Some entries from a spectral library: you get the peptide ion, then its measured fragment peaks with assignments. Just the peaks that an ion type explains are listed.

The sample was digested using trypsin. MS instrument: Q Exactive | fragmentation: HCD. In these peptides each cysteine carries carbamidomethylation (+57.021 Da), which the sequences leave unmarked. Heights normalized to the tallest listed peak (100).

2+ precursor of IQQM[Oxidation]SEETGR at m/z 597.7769
101.072 17 immonium Q
175.119 15 y1+
214.156 8 a2+
225.124 34 b2-NH3+
232.141 18 y2+
242.150 77 b2+
257.126 11 internal QQ
276.104 6 internal QM[Oxidation]
333.189 33 y3+
370.209 20 b3+
413.172 12 y7++
462.232 33 y4+
468.199 39 y8-H2O++
477.204 8 y8++
532.228 59 y9-H2O++
541.237 9 y9++
573.268 4 y5-H2O+
588.771 5 p-H2O++
589.266 9 p-NH3++
591.274 26 y5+
660.299 10 y6-H2O+
678.306 77 y6+
761.346 32 y7-CH4SO+
825.341 42 y7+
889.403 92 y8-CH4SO+
935.393 11 y8-H2O+
936.378 23 y8-NH3+
953.401 100 y8+
1017.465 6 y9-CH4SO+
1064.433 11 y9-NH3+
1081.459 8 y9+
Assignment confidence: very high

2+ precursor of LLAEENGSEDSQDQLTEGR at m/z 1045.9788
175.119 16 y1+
199.181 51 a2+
201.087 26 internal AE
227.175 76 b2+
232.140 83 y2+
259.093 7 internal EE
298.212 35 b3+
314.171 8 internal LAE
330.130 20 internal AEE
361.183 52 y3+
399.262 7 a4+
409.247 4 b4-H2O+
427.254 9 b4+
443.215 18 internal LAEE
462.232 100 y4+
528.304 6 a5+
556.303 12 b5+
575.313 37 y5+
686.342 16 y6-NH3+
703.373 48 y6+
818.403 48 y7+
923.890 5 y17-H2O++
925.423 5 b9-H2O+
946.458 26 y8+
1016.467 6 y9-NH3+
1033.494 56 y9+
1131.495 6 y10-NH3+
1148.518 58 y10+
1259.550 6 y11-H2O+
1277.567 42 y11+
1364.581 31 y12+
1421.614 82 y13+
1517.635 6 y14-H2O+
1518.638 14 y14-NH3+
1535.668 51 y14+
1646.677 8 y15-H2O+
1647.676 9 y15-NH3+
1664.701 31 y15+
1793.733 10 y16+
1864.778 9 y17+
Assignment confidence: very high

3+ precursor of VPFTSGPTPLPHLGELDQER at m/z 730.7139
110.072 15 immonium H
120.081 100 immonium F
169.134 30 a2+
175.119 26 y1+
197.129 33 b2+
207.126 7 internal PH-CO
217.134 38 internal PF-CO
235.119 19 internal PH
244.093 14 internal DQ
245.129 28 internal PF
344.199 9 b3+
346.178 18 internal PFT
357.177 10 internal LDQ
415.199 7 y3-NH3+
432.222 23 y3+
433.213 8 internal PFTS
445.248 8 b4+
490.231 6 internal PFTSG
547.250 6 y4+
548.773 7 y9++
597.300 51 y10++
616.328 10 b12++
660.334 7 y5+
702.369 28 y12++
769.393 13 b8-H2O+
789.378 9 y6+
801.418 19 y14++
829.930 34 y15++
846.396 59 y7+
864.435 7 y16-H2O++
873.446 41 y16++
914.970 6 y17-H2O++
923.971 56 y17++
959.481 38 y8+
988.496 6 y18-H2O++
997.510 52 y18++
1046.033 7 y19++
1096.538 13 y9+
1193.591 52 y10+
1403.731 13 y12+
Assignment confidence: very high

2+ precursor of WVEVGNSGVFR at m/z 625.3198
120.081 10 immonium F
159.092 26 immonium W
172.071 2 internal GN
175.119 10 y1+
201.124 5 internal VE-CO
229.119 2 internal VE
258.161 73 a2+
286.156 23 b2+
322.189 2 y2+
415.199 14 b3+
478.277 3 y4+
565.311 2 y5+
679.352 7 y6+
736.374 49 y7+
835.444 37 y8+
946.468 9 y9-H2O+
964.485 100 y9+
1063.550 18 y10+
Assignment confidence: very high